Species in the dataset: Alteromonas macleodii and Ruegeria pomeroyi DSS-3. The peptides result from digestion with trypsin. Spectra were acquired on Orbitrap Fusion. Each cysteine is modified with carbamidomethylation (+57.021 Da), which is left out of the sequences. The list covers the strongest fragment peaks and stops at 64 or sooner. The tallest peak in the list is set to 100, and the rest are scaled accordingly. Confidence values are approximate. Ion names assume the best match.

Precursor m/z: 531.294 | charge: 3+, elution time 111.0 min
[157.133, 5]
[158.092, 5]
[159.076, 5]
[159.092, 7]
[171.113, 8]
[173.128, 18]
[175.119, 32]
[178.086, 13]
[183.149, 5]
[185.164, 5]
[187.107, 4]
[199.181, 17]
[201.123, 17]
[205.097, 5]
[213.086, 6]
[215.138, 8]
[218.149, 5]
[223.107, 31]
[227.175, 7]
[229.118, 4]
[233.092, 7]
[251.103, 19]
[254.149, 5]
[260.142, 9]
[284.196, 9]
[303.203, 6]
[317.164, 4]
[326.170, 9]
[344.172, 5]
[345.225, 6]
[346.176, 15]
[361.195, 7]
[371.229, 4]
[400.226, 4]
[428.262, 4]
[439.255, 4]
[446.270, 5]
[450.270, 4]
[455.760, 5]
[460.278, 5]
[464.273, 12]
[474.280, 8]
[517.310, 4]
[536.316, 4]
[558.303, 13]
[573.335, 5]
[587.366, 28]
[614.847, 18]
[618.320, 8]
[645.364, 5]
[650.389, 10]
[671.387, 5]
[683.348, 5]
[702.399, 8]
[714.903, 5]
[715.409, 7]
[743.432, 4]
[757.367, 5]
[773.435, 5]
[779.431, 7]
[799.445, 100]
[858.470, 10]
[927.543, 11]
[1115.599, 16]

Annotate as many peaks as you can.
{"y1 +R": 175.119, "y2 +W": 361.195, "y3 +I": 474.280, "y4 +L": 587.366, "y5 +D": 702.399, "y6 +P": 799.445, "y6++": 400.226, "y7 +K": 927.543, "y7++": 464.273, "y9 +GM": 1115.599, "y9++": 558.303, "y10++ +I": 614.847, "y11++ +I": 671.387, "y12++ +S": 714.903, "b2 +YS": 251.103, "y1-NH3": 158.092, "y2-NH3": 344.172, "y7-NH3++": 455.760, "b2-H2O": 233.092, "b3-H2O": 346.176, "a2": 223.107, "int(IG)": 171.113, "int(SI-CO)": 173.128, "int(II-CO)": 199.181, "int(SI)": 201.123, "int(PD)": 213.086, "int(II)": 227.175, "int(DL)": 229.118, "int(MK)": 260.142, "int(IIG)": 284.196, "int(GMK)": 317.164, "int(PDL)": 326.170, "int(SIIG)": 371.229, "int(PDLI)": 439.255, "W immonium": 159.092, "y12++ isotope": 715.409}

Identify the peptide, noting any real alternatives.
YSIIGMKPDLIWR
Assignment confidence: secure

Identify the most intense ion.
m/z 799.445 is assigned as y6, that is, the last 6 residues (PDLIWR), charge 1+.

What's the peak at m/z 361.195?
m/z 361.195 represents y2, namely the last 2 residues (WR), charge 1+.

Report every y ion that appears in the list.
y1, y2, y3, y4, y5, y6, y7, y9, y10, y11 and y12.

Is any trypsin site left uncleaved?
There are none.